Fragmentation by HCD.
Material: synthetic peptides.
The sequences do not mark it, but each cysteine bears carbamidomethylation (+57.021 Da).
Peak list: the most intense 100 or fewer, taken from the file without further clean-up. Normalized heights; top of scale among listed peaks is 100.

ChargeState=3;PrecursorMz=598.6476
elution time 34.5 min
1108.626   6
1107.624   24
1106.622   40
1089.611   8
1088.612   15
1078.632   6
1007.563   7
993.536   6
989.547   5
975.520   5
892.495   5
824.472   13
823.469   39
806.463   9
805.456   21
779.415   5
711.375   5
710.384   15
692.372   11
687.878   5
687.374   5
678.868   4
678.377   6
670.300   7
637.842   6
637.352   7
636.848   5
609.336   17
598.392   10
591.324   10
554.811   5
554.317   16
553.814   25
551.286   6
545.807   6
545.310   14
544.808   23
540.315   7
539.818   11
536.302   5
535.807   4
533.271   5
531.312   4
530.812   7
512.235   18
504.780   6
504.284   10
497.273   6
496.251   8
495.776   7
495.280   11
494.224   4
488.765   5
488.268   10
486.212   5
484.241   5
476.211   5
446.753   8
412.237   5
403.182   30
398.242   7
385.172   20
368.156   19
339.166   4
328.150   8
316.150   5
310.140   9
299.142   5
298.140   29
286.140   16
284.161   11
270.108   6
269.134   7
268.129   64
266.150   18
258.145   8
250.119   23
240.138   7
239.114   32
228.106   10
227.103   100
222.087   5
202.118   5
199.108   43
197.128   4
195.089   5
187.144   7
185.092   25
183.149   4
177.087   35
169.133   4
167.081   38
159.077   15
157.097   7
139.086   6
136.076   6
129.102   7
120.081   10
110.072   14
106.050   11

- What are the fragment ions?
  - 106.05: y1 +S
- 177.09: y2 +A
- 403.18: y4 +PE
- 239.11: b2 +TH
- 368.16: b3 +E
- 496.25: b4 +K
- 609.34: b5 +I
- 710.38: b6 +T
- 823.47: b7 +L
- 412.24: b7++
- 504.28: b9++ +PS
- 1106.62: b10 +V
- 553.81: b10++
- 159.08: y2-H2O
- 385.17: y4-H2O
- 670.30: y7-H2O
- 591.32: b5-H2O
- 692.37: b6-H2O
- 805.46: b7-H2O
- 989.55: b9-H2O
- 1088.61: b10-H2O
- 544.81: b10-H2O++
- 636.85: b12-H2O++
- 687.37: b13-H2O++
- 1078.63: a10
- 157.10: internal PS-CO
- 167.08: internal PS-H2O
- 169.13: internal VP-CO
- 185.09: internal PS
- 197.13: internal VP
- 199.11: internal TP
- 227.10: internal PE
- 258.15: internal EK
- 266.15: internal PSV-H2O
- 268.13: internal PST-H2O
- 284.16: internal PSV
- 286.14: internal PST
- 298.14: internal PEA
- 310.14: internal TPE-H2O
- 328.15: internal TPE
- 512.24: internal PSTPE
- 110.07: Imm-H
- 228.11: internal PE iso1
- 269.13: internal PST-H2O iso1
- 299.14: internal PEA iso1
- 545.31: b10-H2O++ iso1
- 554.32: b10++ iso1
- 637.35: b12-H2O++ iso1
- 687.88: b13-H2O++ iso1
- 806.46: b7-H2O iso1
- 824.47: b7 iso1
- 1089.61: b10-H2O iso1
- 1107.62: b10 iso1
- 1108.63: b10 iso2

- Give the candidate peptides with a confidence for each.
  {"THEKITLPSVPSTPEAS": "99%"}

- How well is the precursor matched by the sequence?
  The error is +0.2 ppm, given a calculated m/z of 598.6475.